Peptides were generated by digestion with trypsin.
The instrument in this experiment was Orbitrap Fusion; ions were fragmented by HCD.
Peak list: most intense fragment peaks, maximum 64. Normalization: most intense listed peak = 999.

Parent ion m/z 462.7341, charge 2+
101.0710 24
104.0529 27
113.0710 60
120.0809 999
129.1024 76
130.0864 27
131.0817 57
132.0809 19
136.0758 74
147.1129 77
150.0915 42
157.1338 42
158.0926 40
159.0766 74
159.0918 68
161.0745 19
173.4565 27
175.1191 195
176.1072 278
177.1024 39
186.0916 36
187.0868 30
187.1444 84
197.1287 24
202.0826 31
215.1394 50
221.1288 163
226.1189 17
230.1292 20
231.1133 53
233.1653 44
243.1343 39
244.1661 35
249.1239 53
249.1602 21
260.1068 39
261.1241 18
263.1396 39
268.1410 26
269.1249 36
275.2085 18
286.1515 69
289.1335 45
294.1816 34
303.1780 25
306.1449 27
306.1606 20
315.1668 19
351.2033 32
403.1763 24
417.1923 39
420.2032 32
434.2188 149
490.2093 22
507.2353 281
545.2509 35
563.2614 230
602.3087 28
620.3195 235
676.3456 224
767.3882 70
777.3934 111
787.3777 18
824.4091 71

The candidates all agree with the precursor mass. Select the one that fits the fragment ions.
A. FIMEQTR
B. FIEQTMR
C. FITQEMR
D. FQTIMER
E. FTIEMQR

FTIEMQR, option E.

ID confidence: firm, 99%
Fragment matches: Q immonium 101.07, M immonium 104.05, F immonium 120.08, y1-17 158.09, y1 175.12, int TI-28 187.14, int TI-18 197.13, int TI 215.14, a2 221.13, b2-18 231.11, int IE 243.13, b2 249.12, int MQ 260.11, y2-17 286.15, y2 303.18, y3-17 417.19, y3 434.22, y4-18 545.25, y4 563.26, y5 676.35, y6 777.39
Apparently also in the isolation window: TGFLSNMR [z=2] - b2 159.08, b3 306.14, y2 306.16, y3 420.20, y4 507.24, y5 620.32, y6 767.39, y7 824.41